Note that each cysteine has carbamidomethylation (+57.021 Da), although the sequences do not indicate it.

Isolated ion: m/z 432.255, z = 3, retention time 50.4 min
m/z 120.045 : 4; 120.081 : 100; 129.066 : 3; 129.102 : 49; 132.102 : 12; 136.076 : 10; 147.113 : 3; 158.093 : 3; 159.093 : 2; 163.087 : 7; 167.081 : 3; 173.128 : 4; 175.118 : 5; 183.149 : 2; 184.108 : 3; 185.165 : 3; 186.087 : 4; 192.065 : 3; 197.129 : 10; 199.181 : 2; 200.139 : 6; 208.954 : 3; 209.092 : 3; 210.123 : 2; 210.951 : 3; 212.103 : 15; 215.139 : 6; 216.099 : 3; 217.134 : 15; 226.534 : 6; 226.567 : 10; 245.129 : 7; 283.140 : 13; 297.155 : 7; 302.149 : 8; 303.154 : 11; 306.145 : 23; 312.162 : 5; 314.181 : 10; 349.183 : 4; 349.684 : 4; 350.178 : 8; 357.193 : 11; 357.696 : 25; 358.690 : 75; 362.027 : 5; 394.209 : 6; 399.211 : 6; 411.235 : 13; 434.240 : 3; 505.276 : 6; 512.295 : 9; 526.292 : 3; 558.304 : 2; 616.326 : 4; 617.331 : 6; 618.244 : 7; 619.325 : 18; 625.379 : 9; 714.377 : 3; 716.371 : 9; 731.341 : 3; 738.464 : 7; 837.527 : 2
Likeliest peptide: EINTVIIISHR
Reliability: probable, 90%
Mods: none; Molecular formula: C57H99N17O17; Calculated monoisotopic mass: 1293.7405 Da; Explained intensity: 8%; Backbone bonds with an ion: 6 of 10; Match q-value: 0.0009; Precursor neutral mass: 1293.743 Da; Order not fixed by the main ion series: E1-T4, S9-H10
Fragment matches: y5 (625.379); y4 (512.295); y6 (738.464); y3 (399.211); a2 (215.139); y1 (175.118); y1-NH3 (158.093); y7 (837.527)

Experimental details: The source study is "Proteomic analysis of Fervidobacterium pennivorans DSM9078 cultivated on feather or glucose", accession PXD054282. Taxon: Fervidobacterium pennivorans DSM 9078. Sample details: strain: DSM 9078; genome: CP003260. Digestion: trypsin. MS/MS acquired on Orbitrap Exploris 480.